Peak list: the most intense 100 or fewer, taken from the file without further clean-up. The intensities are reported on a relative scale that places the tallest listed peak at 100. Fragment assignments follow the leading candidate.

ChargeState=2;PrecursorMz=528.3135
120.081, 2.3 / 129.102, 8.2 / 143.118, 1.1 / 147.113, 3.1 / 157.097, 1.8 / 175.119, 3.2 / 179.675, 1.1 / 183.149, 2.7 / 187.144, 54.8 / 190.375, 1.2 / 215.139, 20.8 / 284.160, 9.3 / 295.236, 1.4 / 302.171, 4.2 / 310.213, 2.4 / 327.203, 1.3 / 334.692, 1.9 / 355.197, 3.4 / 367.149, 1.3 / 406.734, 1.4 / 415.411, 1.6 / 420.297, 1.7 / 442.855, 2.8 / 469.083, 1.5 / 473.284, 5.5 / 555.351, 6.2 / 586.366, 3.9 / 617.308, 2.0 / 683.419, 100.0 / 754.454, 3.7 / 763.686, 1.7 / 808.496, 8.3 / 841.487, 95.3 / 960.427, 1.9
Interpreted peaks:
mz,ion
175.119,y(1) +R
473.284,y(4) +VAQ
586.366,y(5) +L
683.419,y(6) +P
754.454,y(7) +A
841.487,y(8) +S
215.139,b(2) +TL
302.171,b(3) +S
284.160,b(3)-H2O
355.197,b(4)-H2O
187.144,a(2)
310.213,int(PLV)
Call: TLSAPLVAQR, 0.99
Theoretical neutral mass: 1054.6135 Da
Mass error: -1.0 ppm
Explained intensity: 84%
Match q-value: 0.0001
Neutral mass: 1054.612 Da
Stretches of unproven order: T1-L2, V7-Q9

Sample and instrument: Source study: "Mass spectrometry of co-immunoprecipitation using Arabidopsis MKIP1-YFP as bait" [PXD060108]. Sample: Arabidopsis thaliana. Experimental condition: strain: Col-0; extract: anti-YFP co-immunoprecipitate. Cleavage enzyme: trypsin. The mass spectrometer used for acquisition was Q Exactive. Processing: isotope clusters collapsed and converted to charge 1; other peaks left as measured.